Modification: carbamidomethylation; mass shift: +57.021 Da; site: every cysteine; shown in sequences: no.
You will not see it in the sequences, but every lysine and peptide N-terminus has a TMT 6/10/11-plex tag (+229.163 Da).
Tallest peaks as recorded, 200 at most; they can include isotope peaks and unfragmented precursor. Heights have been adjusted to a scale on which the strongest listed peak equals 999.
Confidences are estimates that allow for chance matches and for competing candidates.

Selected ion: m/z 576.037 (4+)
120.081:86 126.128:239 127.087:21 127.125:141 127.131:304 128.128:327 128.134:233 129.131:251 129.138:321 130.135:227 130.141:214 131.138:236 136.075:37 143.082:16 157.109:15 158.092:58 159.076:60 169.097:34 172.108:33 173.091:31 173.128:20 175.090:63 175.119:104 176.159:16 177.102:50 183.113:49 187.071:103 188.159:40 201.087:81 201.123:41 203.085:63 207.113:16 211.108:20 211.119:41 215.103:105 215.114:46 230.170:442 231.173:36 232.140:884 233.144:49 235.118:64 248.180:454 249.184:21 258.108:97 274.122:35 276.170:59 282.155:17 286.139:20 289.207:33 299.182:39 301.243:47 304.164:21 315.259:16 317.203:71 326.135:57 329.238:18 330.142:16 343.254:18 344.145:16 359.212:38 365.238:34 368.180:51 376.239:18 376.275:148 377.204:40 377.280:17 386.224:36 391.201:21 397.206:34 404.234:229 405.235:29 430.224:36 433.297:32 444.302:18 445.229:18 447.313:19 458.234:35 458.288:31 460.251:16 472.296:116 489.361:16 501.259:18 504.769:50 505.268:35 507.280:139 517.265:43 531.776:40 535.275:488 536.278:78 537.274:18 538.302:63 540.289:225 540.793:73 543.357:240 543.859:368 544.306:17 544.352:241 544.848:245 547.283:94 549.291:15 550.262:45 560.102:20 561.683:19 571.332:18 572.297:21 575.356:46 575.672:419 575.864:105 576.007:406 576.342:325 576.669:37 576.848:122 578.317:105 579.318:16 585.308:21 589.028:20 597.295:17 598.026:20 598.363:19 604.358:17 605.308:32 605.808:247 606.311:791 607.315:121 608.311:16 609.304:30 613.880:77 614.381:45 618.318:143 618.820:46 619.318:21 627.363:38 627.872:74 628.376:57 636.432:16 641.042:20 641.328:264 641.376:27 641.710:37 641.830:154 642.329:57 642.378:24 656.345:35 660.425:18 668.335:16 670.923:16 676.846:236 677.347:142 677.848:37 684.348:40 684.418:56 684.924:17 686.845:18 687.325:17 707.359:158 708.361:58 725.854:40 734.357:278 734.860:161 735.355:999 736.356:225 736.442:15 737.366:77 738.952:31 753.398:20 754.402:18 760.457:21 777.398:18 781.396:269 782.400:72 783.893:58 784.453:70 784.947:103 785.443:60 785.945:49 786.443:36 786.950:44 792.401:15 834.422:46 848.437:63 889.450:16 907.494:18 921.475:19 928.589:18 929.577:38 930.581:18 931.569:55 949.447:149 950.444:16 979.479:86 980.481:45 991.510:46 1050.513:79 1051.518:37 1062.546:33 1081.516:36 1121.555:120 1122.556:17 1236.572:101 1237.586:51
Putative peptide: SSMAEVDAAMAARPHSIDGR (confident)
Molecular formula: C91[13C]4H158N29[15N]O32S2; Calculated monoisotopic mass: 2300.1204 Da; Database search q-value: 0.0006; Taxon: Homo sapiens
Matched peaks: y1 +R 175.119, y2 +G 232.140, y4 +ID 460.251, y5 +S 547.283, y6 +H 684.348, y7 +P 781.396, y7++ 391.201, y9++ +AR 504.769, y10++ +A 540.289, y11++ +M 605.808, y12++ +A 641.328, y13++ +A 676.846, y14++ +D 734.357, y15++ +V 783.893, b1 +S 317.203, b2 +S 404.234, b3 +M 535.275, b4 +A 606.311, b5 +E 735.355, b6 +V 834.422, b7 +D 949.447, y1-H2O 157.109, y1-NH3 158.092, y2-NH3 215.114, y3-NH3 330.142, y9-NH3 991.510, y10-NH3 1062.546, y10-NH3++ 531.776, y11-NH3++ 597.295, y13-NH3++ 668.335, b2-H2O 386.224, b3-H2O 517.265, a1 289.207, a2 376.239, a3 507.280, a4 578.317, a5 707.359, int AA 143.082, int DA-CO 159.076, int AE-CO 173.091, int SI-CO 173.128, int MA-CO 175.090, int SI-H2O 183.113, int DA 187.071, int AE 201.087, int SI 201.123, int MA 203.085, int VD 215.103, int PH 235.118, int DAA 258.108, int AAM 274.122, int VDA 286.139, int AAR 299.182, int EVD-H2O 326.135, int EVD 344.145, int MAAR 430.224, int PHSID 550.262, tag ion 230.170, reporter 126.128, reporter 127.125, reporter 127.131, reporter 128.128, reporter 128.134, reporter 129.131, reporter 129.138, reporter 130.135, reporter 130.141, reporter 131.138, tag ion iso1 231.173, y2 iso1 233.144, b2 iso1 405.235, y9++ iso1 505.268, b3 iso1 536.278, y10++ iso1 540.793, a4 iso1 579.318, b4 iso1 607.315, y12++ iso1 641.830, y12++ iso2 642.329, y13++ iso1 677.347, y13++ iso2 677.848, a5 iso1 708.361, y14++ iso1 734.860, b5 iso1 736.356, b5 iso2 737.366, y7 iso1 782.400, b7 iso1 950.444

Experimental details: This sample is of Homo sapiens origin. Sample details: material: lung tissue; clinical group: never-smoker lung adenocarcinoma without EGFR or ALK alteration; extract: tryptic peptides, high-pH reversed-phase fraction, global proteome; fraction: 4. The proteins were cleaved with trypsin. How were the spectra acquired? On Q Exactive, using HCD.